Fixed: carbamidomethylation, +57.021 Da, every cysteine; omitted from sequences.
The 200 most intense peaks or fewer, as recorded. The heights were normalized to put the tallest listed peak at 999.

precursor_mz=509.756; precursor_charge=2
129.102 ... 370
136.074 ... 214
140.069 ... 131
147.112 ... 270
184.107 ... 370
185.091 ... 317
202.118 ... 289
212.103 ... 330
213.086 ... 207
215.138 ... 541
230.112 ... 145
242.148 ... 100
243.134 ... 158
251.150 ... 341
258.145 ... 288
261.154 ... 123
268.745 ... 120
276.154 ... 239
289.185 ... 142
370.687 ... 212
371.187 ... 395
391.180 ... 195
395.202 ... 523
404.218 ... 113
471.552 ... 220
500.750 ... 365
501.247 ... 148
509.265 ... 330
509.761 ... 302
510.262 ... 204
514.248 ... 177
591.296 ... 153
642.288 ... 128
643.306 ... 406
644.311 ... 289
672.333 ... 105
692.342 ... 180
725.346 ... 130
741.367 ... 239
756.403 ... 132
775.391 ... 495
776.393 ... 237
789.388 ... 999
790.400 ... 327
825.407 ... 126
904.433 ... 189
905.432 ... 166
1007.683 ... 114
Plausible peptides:
- QTPTSLDEK (near certain)
Modifications: none
Intensity explained: 41%
Backbone bonds with an ion: 6 of 8
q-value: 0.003
Protein match: RNA helicase (ddx-27, Q95XM9)
Order taken from the database: Q1-T2, S5-L6
What each peak is: 129.102 y1-H2O | 147.112 y1 | 202.118 a2 | 212.103 b2-H2O | 213.086 b2-NH3 | 230.112 b2 | 258.145 y2-H2O | 276.154 y2 | 391.180 y3 | 395.202 y7^2 | 500.750 precursor-H2O^2 | 501.247 precursor-H2O^2 M+1 | 514.248 int. PTSLD | 591.296 y5 | 692.342 y6 | 725.346 b7-H2O | 789.388 y7

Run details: This one is from Caenorhabditis elegans. Embryo extracts incubated with GFP-Trap beads, washed, boiled in SDS buffer, SDS-PAGE and in-gel digestion; nanoLC (C18, 73-min gradient) on Orbitrap Exploris 480 with FAIMS Pro (CV -45/-65), DDA, label-free quantification. Sample conditions: material: embryos; treatment: heat stress (26 °C); extract: GFP-Trap immunoprecipitation. For digestion, trypsin was used. The measurements used Orbitrap Exploris 480 as the mass spectrometer and HCD for fragmentation.